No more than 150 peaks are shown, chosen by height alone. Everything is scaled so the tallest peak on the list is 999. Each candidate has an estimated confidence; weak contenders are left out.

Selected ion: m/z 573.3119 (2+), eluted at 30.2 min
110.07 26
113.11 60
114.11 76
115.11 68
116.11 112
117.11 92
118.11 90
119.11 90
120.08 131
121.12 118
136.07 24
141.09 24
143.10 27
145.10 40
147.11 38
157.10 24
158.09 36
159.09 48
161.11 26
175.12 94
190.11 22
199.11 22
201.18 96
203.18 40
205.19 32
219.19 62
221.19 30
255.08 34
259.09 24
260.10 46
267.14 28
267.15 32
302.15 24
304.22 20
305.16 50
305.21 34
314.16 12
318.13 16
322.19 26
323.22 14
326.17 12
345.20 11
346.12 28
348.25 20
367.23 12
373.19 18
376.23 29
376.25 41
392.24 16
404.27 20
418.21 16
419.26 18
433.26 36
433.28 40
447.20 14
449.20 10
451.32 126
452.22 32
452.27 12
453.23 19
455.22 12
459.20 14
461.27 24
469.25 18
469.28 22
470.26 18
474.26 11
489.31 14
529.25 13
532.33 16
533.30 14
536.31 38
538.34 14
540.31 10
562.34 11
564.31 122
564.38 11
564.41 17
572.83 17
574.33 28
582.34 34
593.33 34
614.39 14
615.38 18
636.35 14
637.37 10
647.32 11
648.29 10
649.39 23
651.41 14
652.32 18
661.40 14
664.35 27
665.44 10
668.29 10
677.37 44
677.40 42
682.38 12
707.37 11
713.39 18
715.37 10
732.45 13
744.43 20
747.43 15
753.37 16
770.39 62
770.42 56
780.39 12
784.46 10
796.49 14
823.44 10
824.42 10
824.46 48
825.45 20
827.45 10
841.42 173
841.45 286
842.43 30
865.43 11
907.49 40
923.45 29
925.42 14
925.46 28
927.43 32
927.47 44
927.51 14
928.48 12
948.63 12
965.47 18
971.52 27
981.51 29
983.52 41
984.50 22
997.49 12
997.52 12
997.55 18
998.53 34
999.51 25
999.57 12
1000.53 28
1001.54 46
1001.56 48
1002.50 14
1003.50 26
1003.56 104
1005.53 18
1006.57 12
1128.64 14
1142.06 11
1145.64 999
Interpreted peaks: 175.12 is y1, 322.19 is y2, 469.25 is y3, 582.34 is y4, 713.39 is y5, 770.39 is y6, 376.25 is b1, 433.28 is b2, 564.31 is b3, 677.40 is b4, 824.46 is b5, 971.52 is b6, 158.09 is y1-NH3, 305.16 is y2-NH3, 452.22 is y3-NH3, 753.37 is y6-NH3, 348.25 is a1, 536.31 is a3, 1145.64 is precursor, 305.21 is tag ion, 113.11 is tag reporter, 114.11 is tag reporter, 115.11 is tag reporter, 116.11 is tag reporter, 117.11 is tag reporter, 118.11 is tag reporter, 119.11 is tag reporter, 121.12 is tag reporter, 453.23 is y3-NH3 iso1
Top hit: [iTRAQ8plex]-AGMIFFR
Certainty: high
Molecular formula: C47[13C]7H84N13[15N]O11S
Mass error: -24.2 ppm
Cleavages seen: 6 of 6
Measured neutral mass: 1144.609 Da

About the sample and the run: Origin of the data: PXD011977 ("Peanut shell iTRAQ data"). Sample organism: Arachis hypogaea. Digested with trypsin. Which instrument? TripleTOF 5600.